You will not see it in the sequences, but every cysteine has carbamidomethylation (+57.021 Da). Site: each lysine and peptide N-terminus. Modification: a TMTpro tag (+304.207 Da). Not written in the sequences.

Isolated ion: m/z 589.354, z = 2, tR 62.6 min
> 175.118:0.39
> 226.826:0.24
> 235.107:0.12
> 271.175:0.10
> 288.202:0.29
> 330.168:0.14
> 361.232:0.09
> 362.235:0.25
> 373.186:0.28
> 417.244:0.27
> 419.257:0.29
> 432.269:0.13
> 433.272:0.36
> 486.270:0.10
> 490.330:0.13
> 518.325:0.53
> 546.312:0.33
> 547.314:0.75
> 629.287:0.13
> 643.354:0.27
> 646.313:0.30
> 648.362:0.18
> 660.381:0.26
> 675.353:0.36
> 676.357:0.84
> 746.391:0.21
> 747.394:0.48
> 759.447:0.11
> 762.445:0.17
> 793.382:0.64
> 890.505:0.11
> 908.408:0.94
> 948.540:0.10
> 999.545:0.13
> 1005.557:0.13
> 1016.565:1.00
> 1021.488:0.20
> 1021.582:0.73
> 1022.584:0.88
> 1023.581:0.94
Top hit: NVPFQLR (98%)
Modified residues: only the fixed ones
Molecular formula: C48[13C]7H89N13[15N]2O13
Calculated monoisotopic mass: 1176.6940 Da
Matched intensity: 22%
Bond coverage: 5 of 6
Source protein: Flagellar M-ring protein (fliF, Q6MHY0)
Protein positions: 73-79
Residues the ladder does not order: P3-F4
Peaks accounted for:
b2: 518.325
y1: 175.118
b1: 419.257
y2: 288.202
internal PFQ: 373.186
y5-NH3: 643.354
y5: 660.381
b4: 762.445
a2: 490.330
b5: 890.505
y6: 759.447
y2-NH3: 271.175
internal PFQL: 486.270
Probable co-eluting peptide: GANEAIDFNDELR [z=3] - y3 417.244, b2 433.272, b3 547.314, y5 646.313, b4 676.357, b5 747.394, y6 793.382, y7 908.408, y8 1021.488

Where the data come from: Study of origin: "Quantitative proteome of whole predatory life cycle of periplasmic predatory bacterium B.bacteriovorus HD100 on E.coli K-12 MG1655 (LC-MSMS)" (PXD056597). Sample from Bdellovibrio bacteriovorus HD100. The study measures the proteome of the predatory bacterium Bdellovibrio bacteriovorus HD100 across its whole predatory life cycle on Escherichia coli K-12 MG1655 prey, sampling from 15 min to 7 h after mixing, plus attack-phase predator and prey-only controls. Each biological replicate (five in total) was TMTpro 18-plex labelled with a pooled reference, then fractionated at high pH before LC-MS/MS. Conditions of this sample: strain: HD100 and K-12 MG1655; material: cell pellet; genotype: wild type; medium: Ca/HEPES buffer. Enzyme used for proteolysis: trypsin. The instrument in this experiment was Orbitrap Fusion Lumos.